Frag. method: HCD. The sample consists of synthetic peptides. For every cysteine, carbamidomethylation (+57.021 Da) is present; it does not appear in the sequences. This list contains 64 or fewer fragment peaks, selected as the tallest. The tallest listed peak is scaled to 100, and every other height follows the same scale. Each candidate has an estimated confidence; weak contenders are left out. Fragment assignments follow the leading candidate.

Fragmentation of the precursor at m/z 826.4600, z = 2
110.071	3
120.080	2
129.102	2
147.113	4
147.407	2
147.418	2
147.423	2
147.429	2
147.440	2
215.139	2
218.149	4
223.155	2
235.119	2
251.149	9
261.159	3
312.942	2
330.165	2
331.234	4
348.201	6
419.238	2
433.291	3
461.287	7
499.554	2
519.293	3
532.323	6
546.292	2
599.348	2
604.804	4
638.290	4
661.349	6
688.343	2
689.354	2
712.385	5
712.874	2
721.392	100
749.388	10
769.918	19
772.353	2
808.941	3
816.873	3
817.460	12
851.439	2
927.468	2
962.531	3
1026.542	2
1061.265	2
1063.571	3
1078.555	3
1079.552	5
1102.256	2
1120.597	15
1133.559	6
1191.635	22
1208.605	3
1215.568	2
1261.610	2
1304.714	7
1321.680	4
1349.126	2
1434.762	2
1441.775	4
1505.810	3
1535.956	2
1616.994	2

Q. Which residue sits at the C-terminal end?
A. Lysine (K)

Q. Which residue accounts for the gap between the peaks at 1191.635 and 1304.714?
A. The gap comes to 113.079. The residue that fits is leucine or isoleucine (L/I), residue mass 113.084.

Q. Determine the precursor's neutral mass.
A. Neutral mass = 2 × (m/z − 1.00728) = 1650.905 Da.

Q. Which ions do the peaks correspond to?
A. imm H at 110.071; imm F at 120.080; y(1)-H2O at 129.102; y(1) at 147.113; y(2) at 218.149; internal HL-CO at 223.155; internal PH at 235.119; internal HL at 251.149; internal FL at 261.159; y(3) at 331.234; b(3) at 348.201; internal PHLA at 419.238; a(4) at 433.291; b(4) at 461.287; b(5) at 532.323; b(11)^2 at 604.804; b(12)^2 at 661.349; y(13)-H2O^2 at 712.385; y(13)-NH3^2 at 712.874; y(13)^2 at 721.392; y(14)^2 at 769.918; p-H2O^2 at 817.460; y(8) at 962.531; y(9) at 1063.571; y(10) at 1120.597; y(11) at 1191.635; b(11) at 1208.605; y(12) at 1304.714; b(12) at 1321.680; b(13) at 1434.762; y(13) at 1441.775; b(14) at 1505.810

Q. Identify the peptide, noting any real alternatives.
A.
#1 LPHLAGTEQNFLLAK: very high

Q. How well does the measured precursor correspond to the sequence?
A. Compared with the calculated m/z (826.4619), the error amounts to -2.4 ppm.